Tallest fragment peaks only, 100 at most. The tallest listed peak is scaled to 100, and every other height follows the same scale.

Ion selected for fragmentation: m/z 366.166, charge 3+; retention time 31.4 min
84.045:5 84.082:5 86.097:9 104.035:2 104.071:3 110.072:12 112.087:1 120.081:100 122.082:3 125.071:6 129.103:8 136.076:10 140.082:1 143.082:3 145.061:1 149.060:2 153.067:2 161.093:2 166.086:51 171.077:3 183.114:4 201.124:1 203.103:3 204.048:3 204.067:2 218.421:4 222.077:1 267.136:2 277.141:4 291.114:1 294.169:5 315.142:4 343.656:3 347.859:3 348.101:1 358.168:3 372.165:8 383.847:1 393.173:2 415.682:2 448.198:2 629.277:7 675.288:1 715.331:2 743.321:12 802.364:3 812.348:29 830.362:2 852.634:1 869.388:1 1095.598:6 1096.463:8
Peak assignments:
mz,ion
166.086,y_1
267.136,y_2
294.169,b_2
629.277,b_5
315.142,b_5(2+)
343.656,b_6(2+)
743.321,b_7
372.165,b_7(2+)
830.362,b_8
415.682,b_8(2+)
393.173,y_4-H2O
277.141,b_2-NH3
812.348,b_8-H2O
715.331,a_7
802.364,a_8
145.061,int(GS)
110.072,immonium H
112.087,immonium R-NH3
120.081,immonium F
136.076,immonium Y
First choice: HRYGDGGSTF
Match confidence: very strong
Alternatives: none found
Mods: none; Formula: C47H65N15O16; Cleavages seen: 6 of 9; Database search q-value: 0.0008; From protein: Heterogeneous nuclear ribonucleoprotein H (HNRNPH1, P31943); Location: 274-283; Taxon: Homo sapiens

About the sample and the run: Sample species: Homo sapiens. The workflow contained no protease digestion step. Instrument: orbitrap.